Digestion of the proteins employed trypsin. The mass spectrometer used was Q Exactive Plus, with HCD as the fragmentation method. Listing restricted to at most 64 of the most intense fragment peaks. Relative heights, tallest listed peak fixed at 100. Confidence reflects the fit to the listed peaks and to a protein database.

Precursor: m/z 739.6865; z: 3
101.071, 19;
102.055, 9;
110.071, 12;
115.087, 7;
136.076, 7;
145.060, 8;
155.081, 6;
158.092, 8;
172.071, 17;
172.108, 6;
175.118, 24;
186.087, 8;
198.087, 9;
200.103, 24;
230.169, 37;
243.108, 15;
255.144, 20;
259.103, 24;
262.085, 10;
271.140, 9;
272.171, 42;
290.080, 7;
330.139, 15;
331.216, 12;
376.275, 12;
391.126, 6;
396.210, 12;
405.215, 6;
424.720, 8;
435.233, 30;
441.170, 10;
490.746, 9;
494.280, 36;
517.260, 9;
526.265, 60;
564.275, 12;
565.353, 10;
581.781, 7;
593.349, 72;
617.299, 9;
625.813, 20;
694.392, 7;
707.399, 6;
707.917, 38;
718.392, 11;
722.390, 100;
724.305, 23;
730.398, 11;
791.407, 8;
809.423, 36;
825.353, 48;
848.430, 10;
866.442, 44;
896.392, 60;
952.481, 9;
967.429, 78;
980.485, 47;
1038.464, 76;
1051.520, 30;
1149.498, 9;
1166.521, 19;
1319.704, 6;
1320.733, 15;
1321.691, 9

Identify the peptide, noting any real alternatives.
(tmt)-TYVESGNAQAAATC(cam)EYPR, probability 0.99

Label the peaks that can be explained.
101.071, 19 [immonium Q];
102.055, 9 [immonium E];
110.071, 12 [unknown];
115.087, 7 [unknown];
136.076, 7 [immonium Y];
145.060, 8 [int(SG)];
155.081, 6 [unknown];
158.092, 8 [y1-NH3];
172.071, 17 [int(GN)];
172.108, 6 [int(AQ-CO)];
175.118, 24 [y1];
186.087, 8 [int(NA)];
198.087, 9 [unknown];
200.103, 24 [int(AQ)];
230.169, 37 [whole tag];
243.108, 15 [int(GNA)];
255.144, 20 [y2-NH3];
259.103, 24 [int(SGN)];
262.085, 10 [int(TC(cam))];
271.140, 9 [int(AQA)];
272.171, 42 [y2];
290.080, 7 [int(C(cam)E)];
330.139, 15 [int(SGNA)];
331.216, 12 [b1];
376.275, 12 [unknown];
391.126, 6 [int(TC(cam)E)];
396.210, 12 [unknown];
405.215, 6 [unknown];
424.720, 8 [unknown];
435.233, 30 [y3];
441.170, 10 [unknown];
490.746, 9 [unknown];
494.280, 36 [b2];
517.260, 9 [unknown];
526.265, 60 [unknown];
564.275, 12 [y4];
565.353, 10 [a3];
581.781, 7 [unknown];
593.349, 72 [b3];
617.299, 9 [unknown];
625.813, 20 [unknown];
694.392, 7 [a4];
707.399, 6 [unknown];
707.917, 38 [unknown];
718.392, 11 [unknown];
722.390, 100 [b4];
724.305, 23 [y5];
730.398, 11 [unknown];
791.407, 8 [b5-H2O];
809.423, 36 [b5];
825.353, 48 [y6];
848.430, 10 [b6-H2O];
866.442, 44 [b6];
896.392, 60 [y7];
952.481, 9 [unknown];
967.429, 78 [y8];
980.485, 47 [b7];
1038.464, 76 [y9];
1051.520, 30 [b8];
1149.498, 9 [y10-NH3];
1166.521, 19 [y10];
1319.704, 6 [unknown];
1320.733, 15 [unknown];
1321.691, 9 [unknown]